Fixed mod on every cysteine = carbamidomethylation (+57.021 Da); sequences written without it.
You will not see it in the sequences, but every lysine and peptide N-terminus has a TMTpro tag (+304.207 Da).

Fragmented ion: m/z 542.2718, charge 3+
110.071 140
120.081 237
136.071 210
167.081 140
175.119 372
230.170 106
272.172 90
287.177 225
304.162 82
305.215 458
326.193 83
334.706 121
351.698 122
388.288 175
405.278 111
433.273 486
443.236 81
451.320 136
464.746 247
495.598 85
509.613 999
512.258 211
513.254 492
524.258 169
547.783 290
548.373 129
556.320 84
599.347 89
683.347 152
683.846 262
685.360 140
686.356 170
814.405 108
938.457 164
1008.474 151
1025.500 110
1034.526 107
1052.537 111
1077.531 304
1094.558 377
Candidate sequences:
1. QPS[+79.9663]PEEIRER, probability 99%
Mods: phosphorylation on S3
Calculated monoisotopic mass: 1623.7942 Da
Intensity explained: 51%
Bonds covered: 6 of 9
Species: Homo sapiens
Precursor neutral mass: 1623.794 Da
Residues the ladder does not order: P2-S3, P4-E5, I7-R8
Marked peaks:
110.071 140 none
120.081 237 none
136.071 210 none
167.081 140 none
175.119 372 y1
230.170 106 none
272.172 90 none
287.177 225 y4 2+
304.162 82 y2
305.215 458 whole tag
326.193 83 none
334.706 121 none
351.698 122 y5 2+
388.288 175 none
405.278 111 a1
433.273 486 b1
443.236 81 y3-NH3
451.320 136 none
464.746 247 y7 2+
495.598 85 none
509.613 999 p-H3PO4 3+
512.258 211 none
513.254 492 none
524.258 169 none
547.783 290 y9-H3PO4 2+
548.373 129 none
556.320 84 y4-NH3
599.347 89 b3-H3PO4
683.347 152 none
683.846 262 none
685.360 140 y5-NH3
686.356 170 none
814.405 108 y6-NH3
938.457 164 none
1008.474 151 none
1025.500 110 none
1034.526 107 none
1052.537 111 none
1077.531 304 none
1094.558 377 y9-H3PO4

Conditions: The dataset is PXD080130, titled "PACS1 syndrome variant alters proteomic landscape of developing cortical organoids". The sample was sourced from Homo sapiens. The protein sample was treated with trypsin for digestion. Recorded with HCD fragmentation (instrument: Orbitrap Fusion Lumos).